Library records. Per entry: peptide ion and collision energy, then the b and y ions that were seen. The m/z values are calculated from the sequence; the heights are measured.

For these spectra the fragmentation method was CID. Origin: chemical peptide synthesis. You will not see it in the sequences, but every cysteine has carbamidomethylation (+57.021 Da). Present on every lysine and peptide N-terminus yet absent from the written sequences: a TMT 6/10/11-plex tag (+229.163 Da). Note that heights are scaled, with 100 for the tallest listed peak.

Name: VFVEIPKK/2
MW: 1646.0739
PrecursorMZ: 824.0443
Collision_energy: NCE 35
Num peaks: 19
329.239 21 b1
376.276 10 y1
472.339 10 y4 2+
476.307 29 b2
536.860 3 y5 2+
575.375 24 b3
586.394 4 y6 2+
636.410 6 b7 2+
659.929 19 y7 2+
704.418 100 b4
733.534 5 y2
817.502 12 b5
830.586 74 y3
914.555 1 b6
943.670 35 y4
1072.713 26 y5
1171.781 17 y6
1271.813 4 b7
1318.850 33 y7

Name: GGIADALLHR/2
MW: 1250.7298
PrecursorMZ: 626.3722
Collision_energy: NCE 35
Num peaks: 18
287.192 2 b1
312.178 2 y2
344.213 5 b2
425.262 2 y3
457.297 9 b3
528.334 7 b4
538.346 3 y4
539.316 5 b9 2+
609.383 100 y5
643.361 92 b5
714.398 8 b6
724.410 4 y6
795.447 7 y7
827.482 18 b7
908.531 2 y8
940.567 26 b8
965.553 3 y9
1077.625 14 b9

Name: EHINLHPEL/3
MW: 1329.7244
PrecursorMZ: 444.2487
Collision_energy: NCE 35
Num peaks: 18
248.132 7 y4 2+
305.182 7 b3 2+
358.197 72 y3
359.213 22 b1
362.203 24 b4 2+
418.237 11 y7 2+
418.745 26 b5 2+
486.767 100 y8 2+
495.256 4 y4
496.272 50 b2
535.801 4 b7 2+
600.322 15 b8 2+
608.340 7 y5
609.356 11 b3
722.383 17 y6
723.399 13 b4
835.467 4 y7
836.483 28 b5

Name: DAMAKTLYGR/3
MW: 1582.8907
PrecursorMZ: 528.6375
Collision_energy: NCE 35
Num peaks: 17
175.119 9 y1
232.140 2 y2
345.197 26 b1
395.204 5 y3
416.234 11 b2
483.800 7 y6 2+
488.289 24 b5 2+
508.288 9 y4
538.812 38 b6 2+
547.275 11 b3
584.839 14 y8 2+
595.354 69 b7 2+
609.336 8 y5
618.312 4 b4
620.358 100 y9 2+
676.886 50 b8 2+
705.397 63 b9 2+

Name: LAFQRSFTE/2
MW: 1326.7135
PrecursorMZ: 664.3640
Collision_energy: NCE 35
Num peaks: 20
249.108 18 y2
320.158 1 y5 2+
343.254 51 b1
396.177 2 y3
414.291 43 b2
423.263 58 b5 2+
457.722 3 y7 2+
466.779 29 b6 2+
540.314 23 b7 2+
561.360 47 b3
590.837 61 b8 2+
639.310 12 y5
689.418 30 b4
767.368 15 y6
845.519 4 b5
914.437 42 y7
932.552 2 b6
985.474 100 y8
1079.620 7 b7
1180.668 2 b8

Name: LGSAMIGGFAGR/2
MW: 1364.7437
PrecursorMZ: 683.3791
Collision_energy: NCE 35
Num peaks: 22
232.140 2 y2
303.178 3 y3
343.254 33 b1
400.276 16 b2
450.246 6 y4
487.308 23 b3
507.267 8 y5
512.256 2 y11 2+
558.345 38 b4
564.289 34 y6
677.373 15 y7
689.385 45 b5
802.469 41 b6
808.413 25 y8
859.491 18 b7
879.451 24 y9
916.512 41 b8
966.483 22 y10
1023.504 100 y11
1063.581 20 b9
1134.618 16 b10
1191.639 19 b11

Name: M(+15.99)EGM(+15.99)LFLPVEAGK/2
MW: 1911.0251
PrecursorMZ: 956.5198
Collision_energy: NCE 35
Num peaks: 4
504.334 17 y3
829.498 100 y6
1083.542 33 b7
1089.651 17 y8

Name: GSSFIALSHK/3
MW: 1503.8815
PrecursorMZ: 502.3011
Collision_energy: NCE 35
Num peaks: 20
257.171 45 y2 2+
300.687 28 y3 2+
357.229 17 y4 2+
374.224 1 b2
376.276 67 y1
392.748 10 y5 2+
449.290 3 y6 2+
461.256 4 b3
513.335 61 y2
565.314 10 b9 2+
566.340 2 y8 2+
600.367 68 y3
608.324 46 b4
609.856 100 y9 2+
713.451 13 y4
721.408 35 b5
784.488 7 y5
792.445 64 b6
905.529 18 b7
992.561 16 b8